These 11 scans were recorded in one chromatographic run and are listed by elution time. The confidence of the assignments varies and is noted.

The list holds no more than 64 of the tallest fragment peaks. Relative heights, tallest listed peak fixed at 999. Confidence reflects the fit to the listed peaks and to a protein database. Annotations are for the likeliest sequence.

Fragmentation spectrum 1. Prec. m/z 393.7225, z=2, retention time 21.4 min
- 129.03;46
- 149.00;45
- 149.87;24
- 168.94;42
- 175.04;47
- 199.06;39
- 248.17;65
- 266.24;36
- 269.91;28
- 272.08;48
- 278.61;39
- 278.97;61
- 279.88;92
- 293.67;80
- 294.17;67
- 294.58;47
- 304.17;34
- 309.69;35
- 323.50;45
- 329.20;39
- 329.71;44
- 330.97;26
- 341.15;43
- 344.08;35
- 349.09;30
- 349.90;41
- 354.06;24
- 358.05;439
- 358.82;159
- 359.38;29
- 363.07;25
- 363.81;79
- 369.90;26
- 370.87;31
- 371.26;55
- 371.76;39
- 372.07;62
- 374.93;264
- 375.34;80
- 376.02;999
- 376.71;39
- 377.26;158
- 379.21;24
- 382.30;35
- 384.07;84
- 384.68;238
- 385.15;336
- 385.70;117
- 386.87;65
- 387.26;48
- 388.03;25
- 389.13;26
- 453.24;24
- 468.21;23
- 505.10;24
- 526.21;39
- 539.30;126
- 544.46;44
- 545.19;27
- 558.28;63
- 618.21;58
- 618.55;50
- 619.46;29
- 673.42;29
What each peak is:
- 248.17: y2 +TK
- 377.26: y3 +E
- 358.05: y6²⁺ +PLQ
- 539.30: b5
- 385.15: p-H2O²⁺
Suggested sequence: APLQETK
Chance of being right: 0.95
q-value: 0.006

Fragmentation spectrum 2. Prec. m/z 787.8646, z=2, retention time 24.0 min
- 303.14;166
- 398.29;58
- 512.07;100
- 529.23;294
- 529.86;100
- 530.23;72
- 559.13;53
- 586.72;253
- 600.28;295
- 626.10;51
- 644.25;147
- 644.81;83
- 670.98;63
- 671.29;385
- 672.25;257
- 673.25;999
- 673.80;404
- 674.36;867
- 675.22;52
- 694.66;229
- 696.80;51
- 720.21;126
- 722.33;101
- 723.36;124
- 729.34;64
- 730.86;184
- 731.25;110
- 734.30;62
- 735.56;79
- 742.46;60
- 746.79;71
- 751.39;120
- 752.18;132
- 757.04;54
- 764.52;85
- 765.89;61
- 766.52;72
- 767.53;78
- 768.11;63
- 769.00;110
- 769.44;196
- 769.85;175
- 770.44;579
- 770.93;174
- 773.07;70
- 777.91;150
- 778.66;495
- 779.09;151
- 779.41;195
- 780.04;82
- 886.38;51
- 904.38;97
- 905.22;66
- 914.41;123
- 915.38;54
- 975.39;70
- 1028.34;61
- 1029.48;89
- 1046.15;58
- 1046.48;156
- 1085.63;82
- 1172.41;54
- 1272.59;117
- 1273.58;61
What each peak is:
- 303.14: y2 +QR
- 529.23: y4 +PE
- 600.28: y5 +A
- 671.29: y6 +A
- 914.41: y8 +KD
- 1085.63: y10 +GN
- 1172.41: y11 +S
- 586.72: y11²⁺
- 904.38: b8
- 975.39: b9 +A
- 1046.48: b10 +A
- 1272.59: b12 +PE
- 886.38: b8-H2O
- 1029.48: b10-NH3
- 644.25: b6-NH3 or y12²⁺
- 778.66: p-H2O²⁺
- 905.22: b8 iso1
- 915.38: y8 iso1
- 1273.58: b12 iso1
Suggested sequence: WTDSGNKDAAPEQR
Chance of being right: 0.99
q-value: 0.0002

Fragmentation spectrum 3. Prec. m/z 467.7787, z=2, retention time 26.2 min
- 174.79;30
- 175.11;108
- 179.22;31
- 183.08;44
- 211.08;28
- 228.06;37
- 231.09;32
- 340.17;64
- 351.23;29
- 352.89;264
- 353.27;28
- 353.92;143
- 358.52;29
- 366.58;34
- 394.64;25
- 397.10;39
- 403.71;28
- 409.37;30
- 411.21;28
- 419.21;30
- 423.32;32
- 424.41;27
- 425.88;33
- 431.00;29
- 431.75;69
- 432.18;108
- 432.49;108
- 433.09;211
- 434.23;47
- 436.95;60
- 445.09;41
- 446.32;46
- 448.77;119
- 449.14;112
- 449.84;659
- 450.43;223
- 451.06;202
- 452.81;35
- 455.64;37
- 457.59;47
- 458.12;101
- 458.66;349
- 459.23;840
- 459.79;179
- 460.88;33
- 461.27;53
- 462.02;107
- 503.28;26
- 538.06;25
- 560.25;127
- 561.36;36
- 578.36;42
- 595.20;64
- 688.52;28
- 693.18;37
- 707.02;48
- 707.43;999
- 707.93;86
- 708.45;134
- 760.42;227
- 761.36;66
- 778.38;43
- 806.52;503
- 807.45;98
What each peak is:
- 175.11: y1 +R
- 503.28: y4 +QTV
- 707.43: y6 +FG
- 806.52: y7 +V
- 228.06: b2 +KV
- 432.49: b4 +FG
- 760.42: b7 +QTV
- 211.08: b2-NH3
- 560.25: y5 or b5
- 459.23: p-H2O²⁺
- 761.36: b7 iso1
- 807.45: y7 iso1
Suggested sequence: KVFGQTVR
Chance of being right: 0.90
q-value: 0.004

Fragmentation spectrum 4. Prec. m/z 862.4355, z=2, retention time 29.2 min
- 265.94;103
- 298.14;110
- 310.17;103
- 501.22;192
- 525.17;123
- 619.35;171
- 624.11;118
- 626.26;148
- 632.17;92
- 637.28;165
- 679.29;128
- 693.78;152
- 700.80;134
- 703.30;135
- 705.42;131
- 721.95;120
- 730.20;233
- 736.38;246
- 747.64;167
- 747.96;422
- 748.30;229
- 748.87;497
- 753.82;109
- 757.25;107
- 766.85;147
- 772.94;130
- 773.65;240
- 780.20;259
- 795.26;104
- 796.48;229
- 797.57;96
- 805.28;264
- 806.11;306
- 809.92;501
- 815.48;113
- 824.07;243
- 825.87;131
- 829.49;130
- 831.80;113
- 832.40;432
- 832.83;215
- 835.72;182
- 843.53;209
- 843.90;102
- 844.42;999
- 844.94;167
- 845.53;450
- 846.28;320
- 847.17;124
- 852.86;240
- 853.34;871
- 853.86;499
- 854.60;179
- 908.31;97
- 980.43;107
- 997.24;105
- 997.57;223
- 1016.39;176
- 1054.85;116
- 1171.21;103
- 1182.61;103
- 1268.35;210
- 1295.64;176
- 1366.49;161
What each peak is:
- 310.17: y2 +YK
- 626.26: y6
- 997.57: y10
- 1182.61: y12 +GQ
- 1295.64: y13 +L
- 980.43: y10-NH3
- 525.17: y5 or b5-NH3
- 679.29: y7-H2O or b14²⁺
- 853.34: p-H2O²⁺
Suggested sequence: KNDALGQQATATTGGYK
Chance of being right: 0.99
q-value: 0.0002

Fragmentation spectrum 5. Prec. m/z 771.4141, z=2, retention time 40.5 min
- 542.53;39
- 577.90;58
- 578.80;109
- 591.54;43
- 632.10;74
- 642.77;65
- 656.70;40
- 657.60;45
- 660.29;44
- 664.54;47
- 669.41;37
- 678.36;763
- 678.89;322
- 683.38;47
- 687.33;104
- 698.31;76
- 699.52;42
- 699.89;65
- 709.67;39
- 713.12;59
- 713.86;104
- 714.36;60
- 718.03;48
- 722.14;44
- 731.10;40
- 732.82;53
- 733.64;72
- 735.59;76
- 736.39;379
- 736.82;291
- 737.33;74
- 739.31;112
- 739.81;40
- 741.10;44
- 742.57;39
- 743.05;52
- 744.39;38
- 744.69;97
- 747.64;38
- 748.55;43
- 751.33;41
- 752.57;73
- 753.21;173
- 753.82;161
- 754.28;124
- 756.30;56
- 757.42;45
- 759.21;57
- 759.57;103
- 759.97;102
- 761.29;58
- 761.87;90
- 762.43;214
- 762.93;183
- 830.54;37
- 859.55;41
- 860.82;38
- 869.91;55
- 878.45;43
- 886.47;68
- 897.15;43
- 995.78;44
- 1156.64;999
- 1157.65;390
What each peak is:
- 859.55: y9
- 1156.64: y12 +PSL
- 578.80: y12²⁺
- 678.36: y14²⁺ +AK
- 683.38: b7
- 736.39: b8-H2O or y15²⁺
- 762.43: p-H2O²⁺
- 1157.65: y12 iso1
Suggested sequence: ADAKPSLAEEAVAAAK
Chance of being right: 0.99
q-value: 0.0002

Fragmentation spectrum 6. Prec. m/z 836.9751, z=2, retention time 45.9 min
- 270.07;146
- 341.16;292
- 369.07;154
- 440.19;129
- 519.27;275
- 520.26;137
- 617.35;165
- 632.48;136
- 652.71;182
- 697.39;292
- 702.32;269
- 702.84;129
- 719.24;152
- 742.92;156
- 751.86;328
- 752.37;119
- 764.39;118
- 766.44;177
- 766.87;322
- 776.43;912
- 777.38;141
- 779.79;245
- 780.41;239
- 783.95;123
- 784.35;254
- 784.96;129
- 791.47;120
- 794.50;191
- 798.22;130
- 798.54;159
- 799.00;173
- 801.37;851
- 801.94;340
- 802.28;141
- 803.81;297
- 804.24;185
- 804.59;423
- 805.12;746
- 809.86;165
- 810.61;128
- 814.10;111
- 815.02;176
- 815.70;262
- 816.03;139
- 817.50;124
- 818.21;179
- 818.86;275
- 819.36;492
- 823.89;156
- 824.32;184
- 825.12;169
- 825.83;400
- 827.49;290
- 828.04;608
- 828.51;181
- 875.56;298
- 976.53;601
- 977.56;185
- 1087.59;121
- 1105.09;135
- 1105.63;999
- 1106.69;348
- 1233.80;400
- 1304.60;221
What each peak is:
- 519.27: y5
- 632.48: y6 +L
- 776.43: y8 +GS
- 875.56: y9 +V
- 976.53: y10 +T
- 1105.63: y11 +E
- 1233.80: y12 +K
- 617.35: y12²⁺
- 1304.60: y13 +A
- 751.86: y15²⁺ +VV
- 801.37: y16²⁺ +V
- 270.07: b3 +AVV
- 440.19: b5 +VA
- 697.39: b7 +KE
- 798.54: b8 +T
- 1087.59: y11-H2O
- 780.41: b8-H2O
- 702.32: y14²⁺ or y7-NH3
- 828.04: p-H2O²⁺
- 777.38: y8 iso1
- 977.56: y10 iso1
- 1106.69: y11 iso1
Suggested sequence: AVVVAKETVGSLGGMVR
Chance of being right: 0.99
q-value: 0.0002

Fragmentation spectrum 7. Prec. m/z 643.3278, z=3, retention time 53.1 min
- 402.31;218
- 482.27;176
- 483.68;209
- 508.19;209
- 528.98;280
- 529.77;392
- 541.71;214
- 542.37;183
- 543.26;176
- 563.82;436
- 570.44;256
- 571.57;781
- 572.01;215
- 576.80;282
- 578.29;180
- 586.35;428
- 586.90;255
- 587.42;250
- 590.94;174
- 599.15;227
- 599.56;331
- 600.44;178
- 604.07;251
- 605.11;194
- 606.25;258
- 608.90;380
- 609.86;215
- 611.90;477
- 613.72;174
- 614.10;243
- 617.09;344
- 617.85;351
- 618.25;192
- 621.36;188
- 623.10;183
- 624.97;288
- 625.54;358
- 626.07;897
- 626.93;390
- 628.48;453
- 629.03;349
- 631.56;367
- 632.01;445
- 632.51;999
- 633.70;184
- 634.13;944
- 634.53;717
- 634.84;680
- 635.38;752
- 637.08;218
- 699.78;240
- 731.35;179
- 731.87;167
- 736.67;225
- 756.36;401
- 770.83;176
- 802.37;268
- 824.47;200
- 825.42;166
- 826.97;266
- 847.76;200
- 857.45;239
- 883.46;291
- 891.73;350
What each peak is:
- 731.35: y6
- 802.37: y7 +A
- 621.36: y10²⁺ +FEY
- 857.45: y15²⁺
- 482.27: b9²⁺
- 563.82: b10²⁺ +Y
- 599.56: b11²⁺ +A
- 826.97: b15²⁺
- 891.73: b16²⁺ +E
Suggested sequence: LTSKADAFEYADQVLEK
Chance of being right: 0.90
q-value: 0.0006

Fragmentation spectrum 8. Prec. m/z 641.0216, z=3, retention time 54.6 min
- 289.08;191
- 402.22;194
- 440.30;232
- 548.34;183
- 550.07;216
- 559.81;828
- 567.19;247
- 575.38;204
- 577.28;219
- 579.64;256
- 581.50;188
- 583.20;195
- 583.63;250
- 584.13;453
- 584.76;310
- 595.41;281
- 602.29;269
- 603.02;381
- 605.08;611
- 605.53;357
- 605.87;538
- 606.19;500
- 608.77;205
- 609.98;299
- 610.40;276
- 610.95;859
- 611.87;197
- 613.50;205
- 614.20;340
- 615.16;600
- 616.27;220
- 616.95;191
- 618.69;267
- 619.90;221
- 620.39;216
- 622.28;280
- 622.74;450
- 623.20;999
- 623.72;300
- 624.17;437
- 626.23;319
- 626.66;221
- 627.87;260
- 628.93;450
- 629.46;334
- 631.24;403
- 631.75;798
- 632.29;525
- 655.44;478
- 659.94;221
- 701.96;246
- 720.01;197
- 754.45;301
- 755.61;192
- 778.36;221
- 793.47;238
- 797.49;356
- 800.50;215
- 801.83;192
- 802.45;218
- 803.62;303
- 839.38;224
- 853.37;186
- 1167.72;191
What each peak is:
- 440.30: y4
- 655.44: y6 +SQ
- 754.45: y7 +V
- 853.37: y8 +V
- 559.81: y11²⁺ +PPA
- 595.41: y12²⁺ +A
- 803.62: b8
- 1167.72: b12
- 584.76: b12²⁺
- 839.38: b17²⁺
- 575.38: b12-H2O²⁺
Suggested sequence: IASEISMAPPAVVSQPVPK
Chance of being right: 0.90
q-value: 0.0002

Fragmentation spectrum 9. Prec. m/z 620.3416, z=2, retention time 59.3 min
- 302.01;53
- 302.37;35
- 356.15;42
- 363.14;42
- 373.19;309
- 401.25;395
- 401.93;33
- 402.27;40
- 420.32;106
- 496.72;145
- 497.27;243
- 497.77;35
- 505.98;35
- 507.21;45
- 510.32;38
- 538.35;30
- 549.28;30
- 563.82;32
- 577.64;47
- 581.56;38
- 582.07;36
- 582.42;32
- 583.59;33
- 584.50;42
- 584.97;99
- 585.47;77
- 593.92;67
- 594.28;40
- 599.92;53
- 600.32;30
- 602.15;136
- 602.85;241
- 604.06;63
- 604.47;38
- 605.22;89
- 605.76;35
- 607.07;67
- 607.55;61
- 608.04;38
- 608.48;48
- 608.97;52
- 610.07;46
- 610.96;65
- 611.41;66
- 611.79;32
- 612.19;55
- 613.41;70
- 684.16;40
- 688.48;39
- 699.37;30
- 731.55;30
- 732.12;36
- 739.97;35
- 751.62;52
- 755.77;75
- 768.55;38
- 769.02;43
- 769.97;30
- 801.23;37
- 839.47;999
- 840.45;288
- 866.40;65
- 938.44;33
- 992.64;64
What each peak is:
- 839.47: y7
- 420.32: y7²⁺
- 938.44: y8 +V
- 373.19: a4
- 401.25: y3 or b4
- 840.45: y7 iso1
Suggested sequence: GPFVPPEDLLR
Chance of being right: 0.80

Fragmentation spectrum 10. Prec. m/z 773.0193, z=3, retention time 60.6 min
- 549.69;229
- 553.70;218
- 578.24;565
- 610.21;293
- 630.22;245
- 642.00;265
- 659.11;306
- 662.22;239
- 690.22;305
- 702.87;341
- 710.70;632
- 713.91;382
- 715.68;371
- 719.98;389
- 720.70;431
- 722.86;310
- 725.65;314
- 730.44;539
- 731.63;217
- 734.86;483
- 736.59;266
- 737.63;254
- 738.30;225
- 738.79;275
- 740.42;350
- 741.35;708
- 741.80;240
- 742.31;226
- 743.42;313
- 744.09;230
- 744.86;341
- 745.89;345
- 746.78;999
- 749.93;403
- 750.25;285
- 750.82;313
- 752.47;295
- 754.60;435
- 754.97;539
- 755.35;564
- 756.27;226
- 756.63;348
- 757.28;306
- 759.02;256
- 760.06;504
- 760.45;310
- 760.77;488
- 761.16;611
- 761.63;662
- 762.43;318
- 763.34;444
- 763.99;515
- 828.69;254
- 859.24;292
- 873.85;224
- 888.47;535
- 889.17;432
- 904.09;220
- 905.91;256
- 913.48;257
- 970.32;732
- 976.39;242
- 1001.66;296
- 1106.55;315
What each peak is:
- 741.35: y6
- 913.48: y8 +GD
- 970.32: y9 +G
- 549.69: y10²⁺ +Q
- 873.85: y16²⁺
- 757.28: b8
- 1106.55: b11 +AFM
- 553.70: b11²⁺
- 610.21: b12²⁺ +L
- 702.87: b14²⁺ +QG
Suggested sequence: LGQAAMGQAFMLQGGDC(cam)AESFK
Chance of being right: 0.90
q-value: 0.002

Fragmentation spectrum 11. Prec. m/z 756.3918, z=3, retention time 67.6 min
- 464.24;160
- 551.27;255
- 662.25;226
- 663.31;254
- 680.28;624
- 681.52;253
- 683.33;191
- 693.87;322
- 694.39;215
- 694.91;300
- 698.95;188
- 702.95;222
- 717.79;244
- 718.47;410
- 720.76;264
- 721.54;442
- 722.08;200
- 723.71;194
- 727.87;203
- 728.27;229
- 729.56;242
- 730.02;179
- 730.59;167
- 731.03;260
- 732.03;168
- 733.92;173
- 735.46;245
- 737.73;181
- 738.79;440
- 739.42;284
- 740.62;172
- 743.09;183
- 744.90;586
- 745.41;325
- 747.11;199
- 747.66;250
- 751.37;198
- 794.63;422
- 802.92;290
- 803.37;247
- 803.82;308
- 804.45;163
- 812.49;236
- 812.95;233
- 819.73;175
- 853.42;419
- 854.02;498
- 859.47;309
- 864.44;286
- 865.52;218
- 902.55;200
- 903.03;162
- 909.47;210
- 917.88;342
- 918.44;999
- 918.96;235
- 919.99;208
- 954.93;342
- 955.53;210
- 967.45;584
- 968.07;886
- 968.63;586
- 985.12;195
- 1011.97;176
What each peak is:
- 464.24: y4
- 551.27: y5 +S
- 680.28: y6 +E
- 751.37: y7 +A
- 864.44: y8 +L
- 802.92: y15²⁺
- 853.42: y16²⁺ +T
- 917.88: y17²⁺ +E
- 967.45: y18²⁺ +V
- 663.31: b6
- 794.63: b15²⁺
- 902.55: b17²⁺ +ES
Suggested sequence: GYIVETPDELKSALAESFAAR
Chance of being right: 0.99
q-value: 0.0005

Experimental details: The sample material stems from Arabidopsis thaliana. For digestion, trypsin was used. The instrument in this experiment was Orbitrap Fusion; ions were fragmented by CID. MS2 resolution: low (0.5 m/z tolerance).